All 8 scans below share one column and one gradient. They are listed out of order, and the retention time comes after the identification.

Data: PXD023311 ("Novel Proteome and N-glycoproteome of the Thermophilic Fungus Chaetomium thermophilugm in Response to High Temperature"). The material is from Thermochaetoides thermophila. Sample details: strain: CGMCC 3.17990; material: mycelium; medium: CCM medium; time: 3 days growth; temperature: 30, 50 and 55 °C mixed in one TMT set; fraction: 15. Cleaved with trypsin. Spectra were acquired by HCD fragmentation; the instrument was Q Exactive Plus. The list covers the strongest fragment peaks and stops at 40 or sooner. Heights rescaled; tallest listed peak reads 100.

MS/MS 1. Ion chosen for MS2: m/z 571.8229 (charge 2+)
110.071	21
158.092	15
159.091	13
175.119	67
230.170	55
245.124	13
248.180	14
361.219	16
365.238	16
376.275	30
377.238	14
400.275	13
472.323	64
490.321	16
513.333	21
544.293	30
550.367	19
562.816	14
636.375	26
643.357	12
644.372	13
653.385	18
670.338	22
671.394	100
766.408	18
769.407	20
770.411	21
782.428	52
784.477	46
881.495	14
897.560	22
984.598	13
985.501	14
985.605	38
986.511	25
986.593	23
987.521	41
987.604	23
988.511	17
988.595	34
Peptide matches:
- (tmt)-FLYEVSR (0.99)
What each peak is:
110.071	21	none
158.092	15	y1-NH3
159.091	13	none
175.119	67	y1
230.170	55	intact tag
245.124	13	y2-NH3
248.180	14	none
361.219	16	y3
365.238	16	none
376.275	30	none
377.238	14	b1
400.275	13	none
472.323	64	none
490.321	16	b2
513.333	21	none
544.293	30	none
550.367	19	none
562.816	14	precursor-H2O^2
636.375	26	none
643.357	12	none
644.372	13	none
653.385	18	b3
670.338	22	none
671.394	100	none
766.408	18	y6
769.407	20	none
770.411	21	none
782.428	52	b4
784.477	46	none
881.495	14	b5
897.560	22	none
984.598	13	none
985.501	14	none
985.605	38	none
986.511	25	none
986.593	23	none
987.521	41	none
987.604	23	none
988.511	17	none
988.595	34	none
Recorded at 24.1 min

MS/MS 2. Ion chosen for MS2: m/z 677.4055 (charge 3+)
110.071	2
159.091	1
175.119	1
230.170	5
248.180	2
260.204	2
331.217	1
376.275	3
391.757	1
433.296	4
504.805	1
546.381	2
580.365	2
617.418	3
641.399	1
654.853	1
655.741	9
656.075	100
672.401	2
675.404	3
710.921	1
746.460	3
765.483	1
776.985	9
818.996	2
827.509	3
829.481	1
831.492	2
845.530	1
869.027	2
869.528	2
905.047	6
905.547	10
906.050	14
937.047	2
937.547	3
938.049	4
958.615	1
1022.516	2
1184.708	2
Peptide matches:
- (tmt)-M(ox)TVLRPELVEALGK(tmt) (0.99)
What each peak is:
110.071	2	none
159.091	1	none
175.119	1	none
230.170	5	intact tag
248.180	2	none
260.204	2	none
331.217	1	none
376.275	3	y1
391.757	1	none
433.296	4	y2
504.805	1	none
546.381	2	y3
580.365	2	none
617.418	3	y4
641.399	1	none
654.853	1	none
655.741	9	none
656.075	100	precursor-CH4SO^3
672.401	2	b4-H2O
675.404	3	none
710.921	1	none
746.460	3	y5
765.483	1	none
776.985	9	y12^2
818.996	2	y13-NH3^2
827.509	3	y13^2
829.481	1	b5-NH3
831.492	2	none
845.530	1	y6
869.027	2	none
869.528	2	none
905.047	6	none
905.547	10	none
906.050	14	none
937.047	2	none
937.547	3	none
938.049	4	none
958.615	1	y7
1022.516	2	none
1184.708	2	y9
Recorded at 25.6 min

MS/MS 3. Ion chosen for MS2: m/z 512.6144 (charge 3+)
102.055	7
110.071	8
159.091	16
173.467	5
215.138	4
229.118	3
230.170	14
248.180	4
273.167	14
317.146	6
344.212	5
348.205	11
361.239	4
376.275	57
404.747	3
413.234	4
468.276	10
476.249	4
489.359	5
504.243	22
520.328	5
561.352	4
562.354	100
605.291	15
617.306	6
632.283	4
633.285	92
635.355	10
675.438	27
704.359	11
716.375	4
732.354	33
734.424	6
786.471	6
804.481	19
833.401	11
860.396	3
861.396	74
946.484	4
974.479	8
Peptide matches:
- (tmt)-GGC(cam)EVEIWK(tmt) (0.99)
What each peak is:
102.055	7	immonium E
110.071	8	none
159.091	16	immonium W
173.467	5	none
215.138	4	none
229.118	3	int. EV
230.170	14	intact tag
248.180	4	none
273.167	14	y2-NH3^2
317.146	6	none
344.212	5	b2
348.205	11	none
361.239	4	none
376.275	57	y1
404.747	3	none
413.234	4	none
468.276	10	none
476.249	4	a3
489.359	5	none
504.243	22	b3
520.328	5	none
561.352	4	none
562.354	100	y2
605.291	15	a4
617.306	6	none
632.283	4	none
633.285	92	b4
635.355	10	none
675.438	27	y3
704.359	11	a5
716.375	4	none
732.354	33	b5
734.424	6	none
786.471	6	y4-H2O
804.481	19	y4
833.401	11	a6
860.396	3	none
861.396	74	b6
946.484	4	a7
974.479	8	b7
Recorded at 23.5 min

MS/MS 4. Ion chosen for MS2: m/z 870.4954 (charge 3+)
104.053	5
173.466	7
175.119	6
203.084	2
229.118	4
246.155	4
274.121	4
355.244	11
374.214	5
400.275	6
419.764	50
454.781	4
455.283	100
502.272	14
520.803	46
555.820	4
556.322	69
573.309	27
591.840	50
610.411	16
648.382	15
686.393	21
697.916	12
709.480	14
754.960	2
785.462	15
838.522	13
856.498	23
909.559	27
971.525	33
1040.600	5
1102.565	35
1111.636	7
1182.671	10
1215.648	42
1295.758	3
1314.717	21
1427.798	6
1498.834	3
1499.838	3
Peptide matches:
- (tmt)-AVPIVEAMAALVIMDAVLAQQAR (0.99)
What each peak is:
104.053	5	immonium M
173.466	7	none
175.119	6	y1
203.084	2	int. AM
229.118	4	int. VE
246.155	4	y2
274.121	4	int. AMA
355.244	11	none
374.214	5	y3
400.275	6	b2
419.764	50	none
454.781	4	none
455.283	100	none
502.272	14	y4
520.803	46	none
555.820	4	none
556.322	69	none
573.309	27	y5
591.840	50	none
610.411	16	b4
648.382	15	none
686.393	21	y6
697.916	12	none
709.480	14	b5
754.960	2	none
785.462	15	y7
838.522	13	b6
856.498	23	y8
909.559	27	b7
971.525	33	y9
1040.600	5	b8
1102.565	35	y10
1111.636	7	b9
1182.671	10	b10
1215.648	42	y11
1295.758	3	b11
1314.717	21	y12
1427.798	6	y13
1498.834	3	y14
1499.838	3	y14 isotope
Recorded at 38.7 min

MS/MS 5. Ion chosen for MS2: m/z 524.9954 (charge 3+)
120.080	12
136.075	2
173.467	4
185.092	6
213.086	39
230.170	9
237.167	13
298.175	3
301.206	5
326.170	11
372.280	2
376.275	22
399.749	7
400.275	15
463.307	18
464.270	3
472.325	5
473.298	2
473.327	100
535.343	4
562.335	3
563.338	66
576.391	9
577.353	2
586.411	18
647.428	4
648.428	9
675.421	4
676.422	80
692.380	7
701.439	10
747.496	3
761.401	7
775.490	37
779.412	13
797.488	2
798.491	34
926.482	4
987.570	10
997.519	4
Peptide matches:
- (tmt)-AVYIVPDLPK(tmt) (0.99)
What each peak is:
120.080	12	none
136.075	2	immonium Y
173.467	4	none
185.092	6	int. PD-CO
213.086	39	int. PD
230.170	9	intact tag
237.167	13	y2^2
298.175	3	none
301.206	5	b1
326.170	11	int. PDL
372.280	2	a2
376.275	22	y1
399.749	7	y5^2
400.275	15	b2
463.307	18	none
464.270	3	none
472.325	5	none
473.298	2	none
473.327	100	y2
535.343	4	a3
562.335	3	none
563.338	66	b3
576.391	9	none
577.353	2	none
586.411	18	y3
647.428	4	none
648.428	9	a4
675.421	4	none
676.422	80	b4
692.380	7	none
701.439	10	y4
747.496	3	a5
761.401	7	none
775.490	37	b5
779.412	13	none
797.488	2	none
798.491	34	y5
926.482	4	none
987.570	10	b7
997.519	4	none
Probable second peptide in the scan: (tmt)-AYIDSFALSK(tmt) (3+, m/z 524.97): y2 463.307, b2 464.270, y3 576.391, b3 577.353, y4 647.428, b4 692.380, b5 779.412, b6 926.482, b7 997.519
Recorded at 27.8 min

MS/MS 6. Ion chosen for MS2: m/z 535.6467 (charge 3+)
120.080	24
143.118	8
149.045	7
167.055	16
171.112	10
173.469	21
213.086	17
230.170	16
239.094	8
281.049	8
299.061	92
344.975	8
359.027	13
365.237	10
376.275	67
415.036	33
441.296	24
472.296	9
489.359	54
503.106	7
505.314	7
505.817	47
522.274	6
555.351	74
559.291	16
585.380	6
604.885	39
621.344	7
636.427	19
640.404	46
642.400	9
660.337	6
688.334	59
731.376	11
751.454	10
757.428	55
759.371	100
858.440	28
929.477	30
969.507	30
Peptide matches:
- (tmt)-LELGDPDFLK(tmt) (0.99)
What each peak is:
120.080	24	immonium F
143.118	8	none
149.045	7	none
167.055	16	none
171.112	10	none
173.469	21	none
213.086	17	none
230.170	16	intact tag
239.094	8	none
281.049	8	none
299.061	92	none
344.975	8	none
359.027	13	none
365.237	10	none
376.275	67	y1
415.036	33	none
441.296	24	none
472.296	9	b2
489.359	54	y2
503.106	7	none
505.314	7	none
505.817	47	none
522.274	6	none
555.351	74	none
559.291	16	none
585.380	6	b3
604.885	39	none
621.344	7	none
636.427	19	y3
640.404	46	none
642.400	9	b4
660.337	6	none
688.334	59	none
731.376	11	none
751.454	10	y4
757.428	55	b5
759.371	100	none
858.440	28	none
929.477	30	none
969.507	30	b7
Recorded at 31.1 min

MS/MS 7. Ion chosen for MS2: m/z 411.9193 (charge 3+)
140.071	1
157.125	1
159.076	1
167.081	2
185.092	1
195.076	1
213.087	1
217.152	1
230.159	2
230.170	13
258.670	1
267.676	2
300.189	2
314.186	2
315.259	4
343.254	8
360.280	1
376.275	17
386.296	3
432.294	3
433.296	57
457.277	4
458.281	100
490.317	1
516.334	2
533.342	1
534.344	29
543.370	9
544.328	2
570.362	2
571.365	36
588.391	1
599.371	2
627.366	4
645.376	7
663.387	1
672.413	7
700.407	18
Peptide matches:
- (tmt)-IDLETGK(tmt) (0.99)
What each peak is:
140.071	1	none
157.125	1	none
159.076	1	int. TG
167.081	2	none
185.092	1	none
195.076	1	none
213.087	1	none
217.152	1	y2^2
230.159	2	none
230.170	13	intact tag
258.670	1	y3-H2O^2
267.676	2	y3^2
300.189	2	none
314.186	2	none
315.259	4	a1
343.254	8	b1
360.280	1	none
376.275	17	y1
386.296	3	none
432.294	3	none
433.296	57	y2
457.277	4	none
458.281	100	b2
490.317	1	none
516.334	2	y3-H2O
533.342	1	none
534.344	29	y3
543.370	9	a3
544.328	2	none
570.362	2	none
571.365	36	b3
588.391	1	none
599.371	2	none
627.366	4	none
645.376	7	y4-H2O
663.387	1	y4
672.413	7	a4
700.407	18	b4
Recorded at 19.6 min

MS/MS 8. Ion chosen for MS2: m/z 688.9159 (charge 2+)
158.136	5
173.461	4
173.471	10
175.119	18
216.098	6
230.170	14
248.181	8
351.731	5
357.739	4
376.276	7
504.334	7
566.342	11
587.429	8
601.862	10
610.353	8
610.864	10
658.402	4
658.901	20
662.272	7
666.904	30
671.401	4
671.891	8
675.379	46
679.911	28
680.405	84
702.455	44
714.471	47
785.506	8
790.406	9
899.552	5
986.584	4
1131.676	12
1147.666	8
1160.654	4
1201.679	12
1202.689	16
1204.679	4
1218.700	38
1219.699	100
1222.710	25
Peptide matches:
- (tmt)-K(tmt)DLTTNAR (0.98)
What each peak is:
158.136	5	none
173.461	4	none
173.471	10	none
175.119	18	y1
216.098	6	none
230.170	14	intact tag
248.181	8	none
351.731	5	none
357.739	4	none
376.276	7	none
504.334	7	none
566.342	11	b6^2
587.429	8	b1
601.862	10	b7^2
610.353	8	none
610.864	10	none
658.402	4	none
658.901	20	none
662.272	7	none
666.904	30	none
671.401	4	none
671.891	8	none
675.379	46	y6
679.911	28	precursor-H2O^2
680.405	84	precursor-NH3^2
702.455	44	b2
714.471	47	none
785.506	8	none
790.406	9	y7
899.552	5	none
986.584	4	none
1131.676	12	b6
1147.666	8	none
1160.654	4	none
1201.679	12	none
1202.689	16	none
1204.679	4	none
1218.700	38	none
1219.699	100	none
1222.710	25	none
Recorded at 9.4 min